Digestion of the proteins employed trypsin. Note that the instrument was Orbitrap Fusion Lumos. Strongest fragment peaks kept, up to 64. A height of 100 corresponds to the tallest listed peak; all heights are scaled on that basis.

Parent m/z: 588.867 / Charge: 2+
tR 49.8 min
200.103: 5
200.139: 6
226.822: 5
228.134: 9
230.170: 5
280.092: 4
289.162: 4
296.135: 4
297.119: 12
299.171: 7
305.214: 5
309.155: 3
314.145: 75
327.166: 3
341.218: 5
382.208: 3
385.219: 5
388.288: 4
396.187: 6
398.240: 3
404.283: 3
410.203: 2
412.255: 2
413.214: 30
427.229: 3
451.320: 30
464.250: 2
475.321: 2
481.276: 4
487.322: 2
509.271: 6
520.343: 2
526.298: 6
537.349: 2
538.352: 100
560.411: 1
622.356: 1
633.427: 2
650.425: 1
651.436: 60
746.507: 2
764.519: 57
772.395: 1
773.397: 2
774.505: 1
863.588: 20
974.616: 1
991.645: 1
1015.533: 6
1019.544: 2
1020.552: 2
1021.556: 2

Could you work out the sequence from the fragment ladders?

The 2+ precursor ion, m/z 588.867, has neutral mass 1175.719 Da.

Series: y; read from: C-terminus; start: water plus a proton (19.018):
y1 451.320: +432.302 = K(+304.21)
y2 538.352: +87.032 = S
y3 651.436: +113.084 = L/I
y4 764.519: +113.083 = L/I
y5 863.588: +99.069 = V
y6 991.645: +128.057 = Q
Subtracting the last y ion from MH+: 185.08 = a gap that fits A + N, or G + Q (order open)

Here is the b series, read from the N-terminus and starting from a proton (1.007):
b(n) 314.145: +313.138 = a gap of unknown composition
b(n) 413.214: +99.069 = V
b(n) 526.298: +113.084 = L/I
From the last b ion up to MH+ less water: 632.42 = a gap of unknown composition

Sequence with mass gaps: <gap 185.08>QVLLSK[TMTpro]. Each L may be isoleucine.

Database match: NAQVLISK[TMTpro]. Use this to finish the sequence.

The gap of 185.08 is NA, calculated 185.080.
The whole peptide comes to 1175.720 Da, against 1175.719 measured.

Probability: 0.99
Fragment assignments:
m/z 200.103: internal AQ
m/z 200.139: internal QV-CO
m/z 228.134: internal QV
m/z 296.135: b3-H2O
m/z 297.119: b3-NH3
m/z 299.171: internal AQV
m/z 305.214: intact tag
m/z 314.145: b3
m/z 341.218: internal QVL
m/z 385.219: a4
m/z 396.187: b4-NH3
m/z 412.255: internal AQVL
m/z 413.214: b4
m/z 451.320: y1
m/z 487.322: y6-H2O²⁺
m/z 509.271: b5-NH3
m/z 520.343: y2-H2O
m/z 526.298: b5
m/z 538.352: y2
m/z 622.356: b6-NH3
m/z 633.427: y3-H2O
m/z 651.436: y3
m/z 746.507: y4-H2O
m/z 764.519: y4
m/z 863.588: y5
m/z 974.616: y6-NH3
m/z 991.645: y6